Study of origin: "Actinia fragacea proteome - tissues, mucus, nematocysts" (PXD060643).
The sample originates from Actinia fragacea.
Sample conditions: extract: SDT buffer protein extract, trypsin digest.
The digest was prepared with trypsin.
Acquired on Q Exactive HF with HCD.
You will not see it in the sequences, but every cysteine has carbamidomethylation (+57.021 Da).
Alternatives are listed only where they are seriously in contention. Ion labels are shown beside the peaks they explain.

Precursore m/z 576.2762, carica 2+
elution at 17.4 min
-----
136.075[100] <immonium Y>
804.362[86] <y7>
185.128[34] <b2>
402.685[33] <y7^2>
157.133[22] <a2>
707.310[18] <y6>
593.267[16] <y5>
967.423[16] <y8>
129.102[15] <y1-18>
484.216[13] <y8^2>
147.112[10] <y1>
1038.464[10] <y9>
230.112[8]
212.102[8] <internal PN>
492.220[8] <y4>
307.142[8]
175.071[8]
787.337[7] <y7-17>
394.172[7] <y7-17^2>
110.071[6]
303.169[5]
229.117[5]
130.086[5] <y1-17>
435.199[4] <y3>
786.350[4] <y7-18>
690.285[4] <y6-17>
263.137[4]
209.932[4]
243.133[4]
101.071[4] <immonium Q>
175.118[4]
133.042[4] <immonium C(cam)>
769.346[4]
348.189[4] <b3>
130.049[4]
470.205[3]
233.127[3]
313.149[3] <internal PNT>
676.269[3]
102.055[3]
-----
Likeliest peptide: IAYPNTGCQK
Reliability: 99%
Molecular formula: C49H78N14O16S; Calculated mass: 1150.5441 Da; Backbone bonds with an ion: 8 of 9; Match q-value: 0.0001; Source protein: 40S ribosomal protein S6 (LOC116294612, A0A6P8HP05); Location: 5-14; Measured neutral mass: 1150.538 Da; Cleavage: one end was not made by the enzyme; Order not fixed by the main ion series: C8-Q9